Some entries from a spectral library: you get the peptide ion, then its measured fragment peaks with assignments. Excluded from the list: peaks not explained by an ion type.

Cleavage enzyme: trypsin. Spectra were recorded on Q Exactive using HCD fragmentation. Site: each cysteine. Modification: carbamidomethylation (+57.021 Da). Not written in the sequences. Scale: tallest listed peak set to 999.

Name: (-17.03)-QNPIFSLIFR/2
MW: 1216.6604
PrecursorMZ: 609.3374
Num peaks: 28
86.097 818 imm L/I
112.087 30 imm R-NH3
120.081 366 imm F
158.092 35 y1-NH3
173.128 29 internal SL-CO
175.119 341 y1
183.149 982 internal PI-CO
201.123 128 internal SL
209.055 94 b2-NH3
211.144 199 internal PI
226.082 48 b2
233.164 27 internal IF-CO
261.159 41 internal IF
295.139 261 a3
305.160 120 y2-NH3
306.107 32 b3-NH3
314.207 28 internal SLI
322.187 271 y2
323.134 528 b3
408.224 434 a4
435.269 234 y3
436.218 304 b4
496.800 28 y8++
548.354 150 y4
635.387 740 y5
782.453 999 y6
895.537 114 y7
992.590 114 y8
How sure: very high, 99%

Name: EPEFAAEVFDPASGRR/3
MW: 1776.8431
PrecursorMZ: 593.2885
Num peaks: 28
141.102 68 internal PA-CO
169.097 74 internal PA
175.119 119 y1
199.108 42 a2
201.087 78 internal AE
209.092 172 b2-H2O
249.123 63 internal EF-CO
272.124 60 internal AAE
277.118 47 internal EF
300.155 38 internal AEV
313.180 34 y6-H2O++
313.671 34 y6-NH3++
322.185 999 y6++
338.134 300 b3-H2O
362.170 28 internal VFD
453.232 63 y8++
469.251 47 internal PASGR
485.202 75 b4-H2O
502.767 122 y9++
556.238 33 b5-H2O
567.288 114 y10++
602.806 264 y11++
626.335 79 y6-NH3
638.325 216 y12++
643.362 245 y6
711.859 97 y13++
776.380 47 y14++
888.432 33 y8-NH3
How sure: very high, 99%

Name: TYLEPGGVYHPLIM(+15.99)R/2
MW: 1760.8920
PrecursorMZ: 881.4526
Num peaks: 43
136.075 114 imm Y
175.119 78 y1
212.103 77 internal PGG
215.139 51 internal LE-CO
237.123 854 a2
243.133 158 internal LE
249.159 44 internal YL-CO
258.155 36 y2-CH4SO
265.118 999 b2
277.154 41 internal YL
301.129 37 internal YH
311.170 121 internal PGGV
322.154 38 y2
360.191 37 b3-H2O
378.201 279 b3
406.196 27 internal YLE
474.233 70 internal PGGVY
479.250 30 a4
507.244 64 b4
581.376 317 y5-CH4SO
596.334 259 y11-CH4SO++
596.836 281 y11-CH4SO++ M+1
611.292 167 internal PGGVYH
628.333 385 y11++
628.835 406 y11++ M+1
645.374 273 y5
683.849 55 y12-H2O++
684.350 74 y12-H2O++ M+1
718.435 105 y6-CH4SO
782.432 98 y6
945.495 95 y7
980.566 26 y8-CH4SO
1037.588 35 y9-CH4SO
1094.608 69 y10-CH4SO
1158.606 32 y10
1191.661 691 y11-CH4SO
1255.660 289 y11
1256.663 340 y11 M+1
1320.706 63 y12-CH4SO
1321.708 69 y12-CH4SO M+1
1384.705 30 y12
1385.708 38 y12 M+1
1433.787 39 y13-CH4SO
How sure: very high, 99%

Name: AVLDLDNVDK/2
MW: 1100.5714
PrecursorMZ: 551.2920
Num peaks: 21
84.081 61 imm K-NH3
86.097 999 imm L/I
87.056 24 imm N
88.040 31 imm D
129.102 87 y1-H2O
130.086 47 y1-NH3
143.118 990 a2
147.113 101 y1
171.113 445 b2
201.123 113 internal LD-CO
229.118 114 internal LD
230.077 39 internal DN
262.139 74 y2
343.161 26 internal LDN
361.208 40 y3
458.188 34 internal DLDN
475.251 84 y4
590.278 82 y5
703.361 160 y6
818.388 209 y7
931.473 240 y8
How sure: very high, 99%

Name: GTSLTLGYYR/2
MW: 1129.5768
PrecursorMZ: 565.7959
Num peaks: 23
86.097 999 imm L/I
131.081 119 a2
136.075 267 imm Y
141.065 77 b2-H2O
143.118 62 internal LG-CO
159.076 98 b2
171.112 34 internal LG
173.128 147 internal SL-CO
175.119 187 y1
187.144 75 internal LT-CO
197.128 67 internal LT-H2O
201.123 82 internal SL
215.138 148 internal LT
228.097 221 b3-H2O
284.160 45 internal TSL-H2O
302.170 37 internal TSL
321.155 57 y2-NH3
501.245 38 y3
558.266 310 y4
671.349 225 y5
772.396 347 y6
885.479 62 y7
972.512 93 y8
How sure: very high, 99%

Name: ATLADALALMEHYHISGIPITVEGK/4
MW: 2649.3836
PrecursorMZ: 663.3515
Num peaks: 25
186.123 87 y2-H2O
204.134 460 y2
258.108 363 internal ADA
268.165 379 b3-H2O
286.176 88 b3
294.181 187 internal PIT-H2O
300.155 444 internal LAD
312.191 163 internal PIT
315.166 239 y3-H2O
333.176 258 y3
371.192 360 internal LADA
372.217 280 y7++
432.245 141 y4
533.292 435 y5
540.302 146 internal PITVE
646.377 117 y6
743.428 999 y7
775.919 89 y14++
905.960 152 y16++
913.534 111 y9
962.504 212 y17++
998.023 288 y18++
1000.566 256 y10
1113.653 92 y11
1250.709 143 y12
How sure: very high, 99%